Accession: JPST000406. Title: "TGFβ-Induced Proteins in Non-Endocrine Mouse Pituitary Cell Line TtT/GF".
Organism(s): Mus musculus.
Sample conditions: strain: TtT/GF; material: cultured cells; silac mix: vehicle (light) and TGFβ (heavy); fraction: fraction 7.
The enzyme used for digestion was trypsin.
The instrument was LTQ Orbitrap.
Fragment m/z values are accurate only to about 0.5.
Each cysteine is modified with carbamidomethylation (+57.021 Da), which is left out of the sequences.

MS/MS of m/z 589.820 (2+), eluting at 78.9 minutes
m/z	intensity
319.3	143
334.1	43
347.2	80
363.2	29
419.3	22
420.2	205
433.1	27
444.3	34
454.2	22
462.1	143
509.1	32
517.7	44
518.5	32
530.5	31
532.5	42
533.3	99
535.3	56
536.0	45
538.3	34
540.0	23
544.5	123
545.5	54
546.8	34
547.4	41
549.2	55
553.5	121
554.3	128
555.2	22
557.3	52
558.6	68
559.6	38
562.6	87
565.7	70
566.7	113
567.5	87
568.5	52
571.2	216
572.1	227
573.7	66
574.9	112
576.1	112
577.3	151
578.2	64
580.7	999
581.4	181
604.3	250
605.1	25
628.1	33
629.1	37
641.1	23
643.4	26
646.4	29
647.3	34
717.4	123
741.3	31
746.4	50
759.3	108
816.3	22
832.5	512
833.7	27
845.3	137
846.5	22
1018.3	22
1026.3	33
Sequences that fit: {"CWDIALGPLK[Label:13C(6)]": 0.99}
Modified residues: a heavy SILAC label on K10
Chemical formula: C48[13C]6H85N13O14S
Monoisotopic mass: 1177.6261 Da
Cleavages seen: 6 of 9
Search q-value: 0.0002
From protein: ER membrane protein complex subunit 4 (Emc4, Q9CZX9)
Observed mass: 1177.625 Da
Residues whose order the peaks leave open: C1-W2, P8-K10
Peak identities: b2 347.2, y3 363.2, y4 420.2, b3 462.1, y5 533.3, precursor-H2O^2 580.7, y6 604.3, b5-H2O 628.1, y7 717.4, b6-H2O 741.3, b6 759.3, b7 816.3, y8 832.5